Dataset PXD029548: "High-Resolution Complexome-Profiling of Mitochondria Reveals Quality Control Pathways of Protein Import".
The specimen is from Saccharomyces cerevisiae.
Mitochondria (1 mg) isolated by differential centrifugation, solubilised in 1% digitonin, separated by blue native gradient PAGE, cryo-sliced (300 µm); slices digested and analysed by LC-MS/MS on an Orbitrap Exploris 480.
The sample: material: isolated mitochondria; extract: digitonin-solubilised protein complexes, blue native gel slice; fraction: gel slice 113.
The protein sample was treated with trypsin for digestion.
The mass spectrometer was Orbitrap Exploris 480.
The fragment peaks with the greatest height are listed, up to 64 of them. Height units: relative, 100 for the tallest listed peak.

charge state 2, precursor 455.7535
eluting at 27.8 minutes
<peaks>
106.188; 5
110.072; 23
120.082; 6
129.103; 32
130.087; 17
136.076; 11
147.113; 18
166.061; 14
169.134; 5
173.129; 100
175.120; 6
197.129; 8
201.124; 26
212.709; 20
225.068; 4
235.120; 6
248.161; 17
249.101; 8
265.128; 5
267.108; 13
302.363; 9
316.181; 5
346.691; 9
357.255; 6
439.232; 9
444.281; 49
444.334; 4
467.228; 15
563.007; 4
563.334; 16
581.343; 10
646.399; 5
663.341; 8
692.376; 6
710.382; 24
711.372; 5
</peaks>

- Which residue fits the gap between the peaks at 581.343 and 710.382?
  The match is glutamate (E): gap 129.039, residue mass 129.043.

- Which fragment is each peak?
  147.113 (y_1); 248.161 (y_2); 444.281 (y_4); 581.343 (y_5); 710.382 (y_6); 201.124 (b_2); 467.228 (b_4); 663.341 (b_6); 129.103 (y_1-H2O); 130.087 (y_1-NH3); 563.334 (y_5-H2O); 692.376 (y_6-H2O); 346.691 (y_6-H2O++); 173.129 (a_2); 439.232 (a_4); 169.134 (PV-CO internal); 197.129 (PV internal); 235.120 (HP internal); 267.108 (EH internal); 110.072 (imm(H))

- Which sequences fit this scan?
  SLEHPVTK
Est. probability: 99%
Alternatives: n/a

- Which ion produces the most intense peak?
  The peak at m/z 173.129 belongs to a_2, i.e. the first 2 residues (SL), charge 1+, minus CO.

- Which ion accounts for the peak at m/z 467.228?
  Identity of m/z 467.228: b_4 - the first 4 residues (SLEH), charge 1+.

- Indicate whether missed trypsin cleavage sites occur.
  Zero.